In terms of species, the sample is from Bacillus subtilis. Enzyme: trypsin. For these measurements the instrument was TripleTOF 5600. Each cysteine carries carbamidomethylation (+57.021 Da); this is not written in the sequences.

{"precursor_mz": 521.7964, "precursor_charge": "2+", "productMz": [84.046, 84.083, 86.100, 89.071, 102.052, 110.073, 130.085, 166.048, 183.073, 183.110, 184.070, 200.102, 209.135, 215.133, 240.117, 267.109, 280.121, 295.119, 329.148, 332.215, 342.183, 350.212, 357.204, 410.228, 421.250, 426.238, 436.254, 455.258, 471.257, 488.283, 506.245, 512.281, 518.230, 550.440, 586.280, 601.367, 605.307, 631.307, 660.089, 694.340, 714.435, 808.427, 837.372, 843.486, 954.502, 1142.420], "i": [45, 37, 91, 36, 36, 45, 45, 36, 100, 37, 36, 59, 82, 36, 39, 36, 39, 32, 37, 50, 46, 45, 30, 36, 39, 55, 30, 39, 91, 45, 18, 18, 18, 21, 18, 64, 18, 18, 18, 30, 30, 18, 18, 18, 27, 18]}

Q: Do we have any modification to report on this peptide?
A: No, none.

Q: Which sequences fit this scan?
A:
1. AQELINNLK	high, 99%

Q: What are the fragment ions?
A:
ion	m/z
immonium E-H2O	84.046
y1-NH3	130.085
b2-NH3	183.073
b2	200.102
b3	329.148
int(LINN)	455.258
y4-NH3	471.257
y4	488.283
y5	601.367
y7	843.486

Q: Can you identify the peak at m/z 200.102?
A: The identity of the m/z 200.102 peak is b2: the first 2 residues (AQ), charge 1+.

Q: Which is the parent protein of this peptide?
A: Ferredoxin--NADP reductase 2 (yumC, O05268), residues 66 to 74.

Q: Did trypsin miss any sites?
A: Zero missed sites.

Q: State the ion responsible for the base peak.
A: m/z 183.073 is b2-NH3: the first 2 residues (AQ), charge 1+ after loss of ammonia.